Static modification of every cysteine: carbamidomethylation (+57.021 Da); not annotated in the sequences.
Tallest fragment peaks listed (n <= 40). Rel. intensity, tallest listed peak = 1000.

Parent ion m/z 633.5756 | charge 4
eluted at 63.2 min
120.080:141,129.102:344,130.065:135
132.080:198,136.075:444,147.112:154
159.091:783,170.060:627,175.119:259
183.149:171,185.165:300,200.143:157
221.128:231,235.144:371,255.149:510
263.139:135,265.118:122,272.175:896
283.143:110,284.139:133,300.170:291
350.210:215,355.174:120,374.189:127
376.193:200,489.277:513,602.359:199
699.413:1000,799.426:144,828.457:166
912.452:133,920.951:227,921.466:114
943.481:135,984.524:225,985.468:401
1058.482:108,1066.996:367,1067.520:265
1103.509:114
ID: WLVYEQDRPLKCDEPILSNR
Certainty: firm, 99%
Molecular formula: C112H175N31O34S | Calculated mass: 2530.2638 Da | Intensity explained: 53% | Species: Homo sapiens | Order not shown by the fragments: W1-L2, V3-D7, R8-K11, S18-N19
Annotation:
ion	m/z
Imm-Y	136.075
Imm-W	159.091
y1+	175.119
internal-VY-CO	235.144
internal-VY	263.139
a2+	272.175
b2+	300.170
y6++	350.210
y3+	376.193
y4+	489.277
y5+	602.359
y6+	699.413
y13++	799.426
y7+	828.457
y15-NH3++	912.452
y8+	943.481
y9+	1103.509

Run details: organism=Homo sapiens. The sample: clinical group: histologically normal; time: fetal; material: liver; extract: basic reversed-phase peptide fractionation; method: basic reversed-phase fractionation, LTQ Orbitrap Elite; fraction: 31. Fragmentation method: HCD.